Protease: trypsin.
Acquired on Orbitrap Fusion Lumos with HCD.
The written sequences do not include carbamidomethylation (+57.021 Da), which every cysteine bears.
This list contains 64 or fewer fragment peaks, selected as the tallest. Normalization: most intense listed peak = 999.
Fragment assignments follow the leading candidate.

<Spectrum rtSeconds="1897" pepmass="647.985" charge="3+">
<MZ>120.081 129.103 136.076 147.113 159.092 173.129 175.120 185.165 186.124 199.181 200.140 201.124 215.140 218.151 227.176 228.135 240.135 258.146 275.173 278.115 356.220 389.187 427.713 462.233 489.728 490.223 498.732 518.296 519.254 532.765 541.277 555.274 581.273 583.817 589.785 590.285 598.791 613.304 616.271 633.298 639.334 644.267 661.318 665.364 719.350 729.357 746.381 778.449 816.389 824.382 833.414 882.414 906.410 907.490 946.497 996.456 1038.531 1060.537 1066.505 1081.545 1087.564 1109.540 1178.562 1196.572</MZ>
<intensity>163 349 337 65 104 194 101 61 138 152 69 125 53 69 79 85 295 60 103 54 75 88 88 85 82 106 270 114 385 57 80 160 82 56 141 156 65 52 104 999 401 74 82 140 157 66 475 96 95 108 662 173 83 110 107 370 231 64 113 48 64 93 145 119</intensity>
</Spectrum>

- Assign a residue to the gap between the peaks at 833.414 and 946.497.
  Gap 113.083: leucine or isoleucine (L/I), residue mass 113.084.

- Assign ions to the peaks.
  633.298 → y6
833.414 → y8
746.381 → y7
519.254 → y5
996.456 → b8
136.076 → immonium Y
498.732 → b8++
173.129 → int LS-CO
882.414 → b7
120.081 → immonium F
555.274 → b9++
719.350 → b6
590.285 → b10-H2O++ isotope
1178.562 → b10-H2O
589.785 → b10-H2O++
201.124 → int LS
1196.572 → b10
946.497 → y9
490.223 → b8-NH3++
616.271 → y6-NH3
175.120 → y1
816.389 → y8-NH3
1109.540 → b9
228.135 → int NL
462.233 → y4
489.728 → b8-H2O++
200.140 → int NL-CO
729.357 → y7-NH3
598.791 → b10++
1060.537 → y10
278.115 → int YN
1081.545 → a9

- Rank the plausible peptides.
  TGFRQEYNLSINGGTER (99%)
Further peaks fit a co-eluting peptide: EKMELFGSVGKA (2+), giving y2 218.151, b2 258.146, y3 275.173, b3 389.187, y6 518.296, y7 665.364, y8 778.449, y9 907.490, y10 1038.531